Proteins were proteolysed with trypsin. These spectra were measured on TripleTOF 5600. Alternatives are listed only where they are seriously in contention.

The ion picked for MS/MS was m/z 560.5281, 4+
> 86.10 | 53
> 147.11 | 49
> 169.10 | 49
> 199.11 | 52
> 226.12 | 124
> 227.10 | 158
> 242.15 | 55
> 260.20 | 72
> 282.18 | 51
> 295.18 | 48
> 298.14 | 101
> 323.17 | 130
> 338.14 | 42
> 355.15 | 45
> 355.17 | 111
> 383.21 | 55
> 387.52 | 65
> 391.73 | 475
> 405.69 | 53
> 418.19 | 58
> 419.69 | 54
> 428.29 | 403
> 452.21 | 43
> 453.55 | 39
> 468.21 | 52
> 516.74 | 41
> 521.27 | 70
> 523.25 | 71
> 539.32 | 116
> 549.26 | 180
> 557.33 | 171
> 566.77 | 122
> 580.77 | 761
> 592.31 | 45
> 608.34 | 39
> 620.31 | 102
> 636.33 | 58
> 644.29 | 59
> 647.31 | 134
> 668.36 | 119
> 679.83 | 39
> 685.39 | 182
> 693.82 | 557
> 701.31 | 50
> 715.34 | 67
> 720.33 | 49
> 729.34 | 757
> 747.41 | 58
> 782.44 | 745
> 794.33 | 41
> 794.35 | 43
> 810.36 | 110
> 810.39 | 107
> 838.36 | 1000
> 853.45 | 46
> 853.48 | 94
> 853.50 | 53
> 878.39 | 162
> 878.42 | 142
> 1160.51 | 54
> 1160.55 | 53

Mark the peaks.
838.36: b7, 580.77: b10 2+, 729.34: b13 2+, 782.44: y7, 693.82: b12 2+, 391.73: y7 2+, 428.29: y4, 685.39: y6, 549.26: int(PPQPE), 557.33: y5, 227.10: int(PE), 323.17: int(PPQ), 226.12: int(PQ), 668.36: y6-NH3, 539.32: y5-H2O, 620.31: int(PPQPEA), 298.14: int(PEA), 853.48: y8, 260.20: y2, 523.25: int(PQPEA), 387.52: b10 3+, 644.29: b5, 418.19: b3, 383.21: y7-NH3 2+, 419.69: b7 2+, 1160.51: b10, 86.10: imm(L/I), 199.11: int(PE-CO), 468.21: b8 2+, 282.18: int(PAL), 701.31: b6, 147.11: y1, 169.10: int(AP), 720.33: b13-H2O 2+, 452.21: int(PQPE), 516.74: b9 2+

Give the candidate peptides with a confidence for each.
TC(cam)RPEGHPPQPEAPQEPALK (prob. 99%)